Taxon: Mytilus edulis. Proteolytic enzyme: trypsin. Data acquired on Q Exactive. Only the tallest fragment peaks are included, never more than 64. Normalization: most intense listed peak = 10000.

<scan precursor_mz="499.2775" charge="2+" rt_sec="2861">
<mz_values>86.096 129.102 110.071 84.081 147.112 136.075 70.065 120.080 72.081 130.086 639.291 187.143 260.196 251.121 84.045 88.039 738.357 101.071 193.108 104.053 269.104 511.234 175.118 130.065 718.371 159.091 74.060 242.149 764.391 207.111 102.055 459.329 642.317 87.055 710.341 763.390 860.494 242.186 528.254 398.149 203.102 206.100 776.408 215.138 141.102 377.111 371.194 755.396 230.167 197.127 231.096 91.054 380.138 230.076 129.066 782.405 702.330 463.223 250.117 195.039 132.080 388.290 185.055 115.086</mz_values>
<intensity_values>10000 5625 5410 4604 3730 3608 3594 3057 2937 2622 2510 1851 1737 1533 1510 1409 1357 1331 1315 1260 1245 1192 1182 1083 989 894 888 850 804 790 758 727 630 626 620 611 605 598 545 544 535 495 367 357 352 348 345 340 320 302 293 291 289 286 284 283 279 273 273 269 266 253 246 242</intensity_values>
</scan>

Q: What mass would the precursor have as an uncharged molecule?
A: The expression (m/z − 1.00728) × 2 evaluates to 996.540 Da.

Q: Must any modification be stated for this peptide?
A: No, none.

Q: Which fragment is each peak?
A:
- 72.081: immonium V
- 84.045: immonium E-H2O
- 84.081: immonium K-NH3
- 86.096: immonium L/I
- 101.071: immonium Q
- 102.055: immonium E
- 104.053: immonium M
- 110.071: immonium H
- 129.102: y1-H2O
- 130.086: y1-NH3
- 147.112: y1
- 242.149: internal LQ
- 242.186: y2-H2O
- 260.196: y2
- 269.104: b2
- 371.194: internal ELQ
- 380.138: b3-H2O
- 398.149: b3
- 511.234: b4
- 639.291: b5
- 738.357: b6
- 860.494: y7

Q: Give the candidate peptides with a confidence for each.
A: HMELQVIK
Probability: 0.99
Lower-ranked matches: none found